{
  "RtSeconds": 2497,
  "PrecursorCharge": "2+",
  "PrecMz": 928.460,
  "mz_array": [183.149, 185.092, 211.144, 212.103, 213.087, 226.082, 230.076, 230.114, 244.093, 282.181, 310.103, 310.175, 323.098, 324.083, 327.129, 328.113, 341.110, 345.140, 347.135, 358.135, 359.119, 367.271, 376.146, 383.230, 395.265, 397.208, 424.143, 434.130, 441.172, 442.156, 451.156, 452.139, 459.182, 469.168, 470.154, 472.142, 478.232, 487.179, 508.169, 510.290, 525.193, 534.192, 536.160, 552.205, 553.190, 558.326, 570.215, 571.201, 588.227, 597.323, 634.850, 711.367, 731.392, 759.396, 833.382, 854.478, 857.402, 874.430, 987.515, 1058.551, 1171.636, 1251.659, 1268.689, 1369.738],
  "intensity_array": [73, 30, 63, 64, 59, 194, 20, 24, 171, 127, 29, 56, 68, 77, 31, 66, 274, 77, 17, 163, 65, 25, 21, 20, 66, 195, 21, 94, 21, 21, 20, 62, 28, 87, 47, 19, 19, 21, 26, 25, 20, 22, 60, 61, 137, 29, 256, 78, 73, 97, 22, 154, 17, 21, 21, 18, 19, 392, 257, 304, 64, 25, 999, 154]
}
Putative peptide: ENDQTPLAIYNSISYK [confident, 99%]
PTMs: none | Elemental formula: C82H126N20O29 | Calculated monoisotopic mass: 1854.9000 Da | Share of listed intensity explained: 82% | Bonds covered: 13 of 15 | Species: Homo sapiens | Order not fixed by the main ion series: E1-N2, Y15-K16
Fragment matches: {"183.149": "int(PL-CO)", "211.144": "int(PL)", "212.103": "int(QT-H2O)", "226.082": "b2-H2O", "230.076": "int(ND)", "230.114": "int(QT)", "244.093": "b2", "282.181": "int(PLA)", "310.175": "y2", "327.129": "int(DQT-H2O)", "341.110": "b3-H2O", "345.140": "int(DQT)", "358.135": "int(NDQ)", "359.119": "b3", "383.230": "int(TPLA)", "395.265": "int(PLAI)", "397.208": "y3", "459.182": "a4", "469.168": "b4-H2O", "470.154": "b4-NH3", "478.232": "int(IYNS)", "487.179": "b4", "510.290": "y4", "558.326": "int(PLAIY)", "570.215": "b5-H2O", "571.201": "b5-NH3", "588.227": "b5", "597.323": "y5", "634.850": "y11++", "711.367": "y6", "857.402": "y7-NH3", "874.430": "y7", "987.515": "y8", "1058.551": "y9", "1171.636": "y10", "1251.659": "y11-NH3", "1268.689": "y11", "1369.738": "y12"}

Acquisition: This sample is of Homo sapiens origin. Protein cleavage by trypsin. The fragmentation method was HCD.